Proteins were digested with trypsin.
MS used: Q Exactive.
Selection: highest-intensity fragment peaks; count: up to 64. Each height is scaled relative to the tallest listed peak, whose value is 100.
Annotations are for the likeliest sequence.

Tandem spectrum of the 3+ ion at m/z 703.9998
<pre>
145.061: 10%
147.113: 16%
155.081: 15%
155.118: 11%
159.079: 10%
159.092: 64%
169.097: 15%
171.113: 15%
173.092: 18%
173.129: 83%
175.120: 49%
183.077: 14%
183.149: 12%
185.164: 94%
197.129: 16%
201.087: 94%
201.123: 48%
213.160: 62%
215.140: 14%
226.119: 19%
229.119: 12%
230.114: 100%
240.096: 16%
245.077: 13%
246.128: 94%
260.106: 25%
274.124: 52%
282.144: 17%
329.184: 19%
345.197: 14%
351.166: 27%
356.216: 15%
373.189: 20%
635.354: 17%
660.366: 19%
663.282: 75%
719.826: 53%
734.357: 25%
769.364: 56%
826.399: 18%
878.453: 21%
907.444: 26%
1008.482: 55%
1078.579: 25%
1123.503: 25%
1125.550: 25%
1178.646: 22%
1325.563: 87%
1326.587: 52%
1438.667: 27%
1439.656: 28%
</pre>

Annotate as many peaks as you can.
a2 = 173.09, y1 = 175.12, b2-18 = 183.08, b2 = 201.09, b3-18 = 282.14, internal VC[Carbamidomethyl]I = 373.19, y5 = 660.37, y11(2+) = 663.28, y12(2+) = 719.83, y13(2+) = 769.36, y7 = 907.44, y8 = 1008.48, y9 = 1123.50, y11 = 1325.56, y12 = 1438.67

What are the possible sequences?
EAVC[Carbamidomethyl]IVLSDDTC[Carbamidomethyl]SDEKIR (almost certain)

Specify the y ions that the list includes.
y1, y5, y7, y8, y9, y11, y12 and y13.

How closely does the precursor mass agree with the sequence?
Error +2.7 ppm vs. calculated m/z 703.9979.

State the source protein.
Transitional endoplasmic reticulum ATPase (Vcp, Q01853), residues 66 to 83.

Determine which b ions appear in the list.
b2.